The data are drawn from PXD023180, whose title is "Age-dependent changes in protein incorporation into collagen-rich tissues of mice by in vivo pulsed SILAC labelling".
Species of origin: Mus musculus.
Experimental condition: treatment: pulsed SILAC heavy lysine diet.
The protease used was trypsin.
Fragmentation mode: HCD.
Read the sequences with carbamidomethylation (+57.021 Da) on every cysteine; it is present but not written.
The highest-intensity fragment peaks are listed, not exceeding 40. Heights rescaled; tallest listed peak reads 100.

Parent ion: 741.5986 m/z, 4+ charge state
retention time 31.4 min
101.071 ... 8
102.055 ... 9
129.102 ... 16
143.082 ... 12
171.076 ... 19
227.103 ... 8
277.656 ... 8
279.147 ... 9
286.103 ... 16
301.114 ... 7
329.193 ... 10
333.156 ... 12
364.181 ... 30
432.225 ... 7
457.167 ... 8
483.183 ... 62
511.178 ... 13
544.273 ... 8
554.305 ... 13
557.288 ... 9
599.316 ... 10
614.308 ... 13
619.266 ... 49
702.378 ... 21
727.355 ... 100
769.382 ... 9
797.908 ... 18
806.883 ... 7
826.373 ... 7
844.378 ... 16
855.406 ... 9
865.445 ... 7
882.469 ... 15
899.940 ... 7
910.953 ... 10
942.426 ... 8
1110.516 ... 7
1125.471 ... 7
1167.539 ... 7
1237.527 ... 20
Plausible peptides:
#1 NGEKGETGAP(+15.99)GLKGENGLPGDNGAP(+15.99)GPMGPR - 20%
#2 NGEKGETGAPGLKGENGLP(+15.99)GDNGAP(+15.99)GPMGPR - 10%
#3 something else - 70%
Same sequence; the site is what is uncertain.
Neutral mass: 2962.365 Da
Fragment matches (first sequence):
  102.06 imm E
  279.15 y(5)²⁺
  301.11 b(3)
  329.19 y(3)
  364.18 y(7)²⁺
  557.29 y(5)
  614.31 y(6)
  727.36 y(7)
  806.88 b(17)²⁺
  826.37 y(17)²⁺
  844.38 b(9)
  855.41 y(9)
  1110.52 b(12)-NH3